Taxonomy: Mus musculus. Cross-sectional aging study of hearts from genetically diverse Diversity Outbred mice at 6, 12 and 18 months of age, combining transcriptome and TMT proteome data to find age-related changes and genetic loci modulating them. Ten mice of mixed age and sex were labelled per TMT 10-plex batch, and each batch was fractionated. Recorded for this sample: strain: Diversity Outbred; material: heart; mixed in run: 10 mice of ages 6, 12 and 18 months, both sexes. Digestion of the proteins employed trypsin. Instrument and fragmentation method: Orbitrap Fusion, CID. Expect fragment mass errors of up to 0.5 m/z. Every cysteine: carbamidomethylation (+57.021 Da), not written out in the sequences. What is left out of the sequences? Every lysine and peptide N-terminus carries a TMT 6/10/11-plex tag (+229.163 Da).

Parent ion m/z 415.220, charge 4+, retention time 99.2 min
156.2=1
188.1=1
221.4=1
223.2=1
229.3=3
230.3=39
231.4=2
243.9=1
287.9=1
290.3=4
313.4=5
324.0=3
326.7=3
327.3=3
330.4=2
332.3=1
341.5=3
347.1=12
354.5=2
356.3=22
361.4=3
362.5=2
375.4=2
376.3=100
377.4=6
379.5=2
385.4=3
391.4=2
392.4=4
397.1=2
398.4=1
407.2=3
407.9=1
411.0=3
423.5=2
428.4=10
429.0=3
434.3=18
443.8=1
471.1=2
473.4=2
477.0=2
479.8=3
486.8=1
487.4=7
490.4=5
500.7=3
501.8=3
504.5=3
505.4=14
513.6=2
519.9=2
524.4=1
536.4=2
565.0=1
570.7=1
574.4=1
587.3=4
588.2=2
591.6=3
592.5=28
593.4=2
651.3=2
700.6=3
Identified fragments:
y1 +K	376.3
y2 +Q	504.5
b2 +M[Oxidation]Q	505.4
b3 +S	592.5
b5++ +QF	434.3
b3 isotope	593.4
Candidate sequences:
1. M[Oxidation]QSQFTDAQK, probability 95%
Modifications: oxidation on M1; Chemical formula: C65[13C]8H118N16[15N]2O23S; Theoretical neutral mass: 1656.8547 Da; Explained intensity: 44%; Source protein: Desmoplakin (Dsp, E9Q557); Position in protein: 620-629; Precursor neutral mass: 1656.851 Da; Stretches of unproven order: M1-Q2, Q4-F5, T6-A8